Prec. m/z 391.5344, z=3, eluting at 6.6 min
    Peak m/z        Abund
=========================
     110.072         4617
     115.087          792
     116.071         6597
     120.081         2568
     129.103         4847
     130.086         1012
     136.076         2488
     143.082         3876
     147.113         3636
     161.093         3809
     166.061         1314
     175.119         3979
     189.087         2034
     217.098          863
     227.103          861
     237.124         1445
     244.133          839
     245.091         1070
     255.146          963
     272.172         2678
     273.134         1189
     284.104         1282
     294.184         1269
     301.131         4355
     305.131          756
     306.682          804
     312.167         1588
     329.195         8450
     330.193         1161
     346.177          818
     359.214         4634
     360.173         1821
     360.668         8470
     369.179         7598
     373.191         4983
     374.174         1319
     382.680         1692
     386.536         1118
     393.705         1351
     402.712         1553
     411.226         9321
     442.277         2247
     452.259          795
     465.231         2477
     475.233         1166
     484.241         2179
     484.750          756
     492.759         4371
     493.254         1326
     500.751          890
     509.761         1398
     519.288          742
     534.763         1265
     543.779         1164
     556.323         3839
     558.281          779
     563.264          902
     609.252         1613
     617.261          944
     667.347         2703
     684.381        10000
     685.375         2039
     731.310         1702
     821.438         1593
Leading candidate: STYHQNLGPR (confident)
PTMs: none
Calculated mass: 1171.5734 Da
Explained intensity: 49%
Backbone bonds with an ion: 8 of 9
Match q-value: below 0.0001
Species: Acididesulfobacillus acetoxydans
Observed mass: 1171.581 Da
Residues the ladder does not order: S1-T2
Assigned peaks: 110.072 imm(H), 136.076 imm(Y), 161.093 a2, 175.119 y1, 189.087 b2, 255.146 y2-NH3, 272.172 y2, 273.134 int. YH-CO, 301.131 int. YH, 312.167 y3-NH3, 329.195 y3, 402.712 y7-NH3^2, 411.226 y7^2, 442.277 y4, 484.241 y8-NH3^2, 492.759 y8^2, 493.254 int. HQNL, 534.763 y9-NH3^2, 556.323 y5, 617.261 b5, 667.347 y6-NH3, 684.381 y6, 731.310 b6, 821.438 y7

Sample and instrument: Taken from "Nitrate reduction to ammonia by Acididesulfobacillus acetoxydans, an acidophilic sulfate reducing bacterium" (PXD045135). In terms of species, the sample is from Acididesulfobacillus acetoxydans. Conditions of this sample: strain: DSM 29876; material: cells; medium: anoxic basal medium with glycerol and yeast extract; time: mid-exponential phase; treatment: nitrate as electron acceptor (20 mM nitrate). Peptides were generated by digestion with trypsin. The instrument in this experiment was Orbitrap Exploris 480; ions were fragmented by HCD.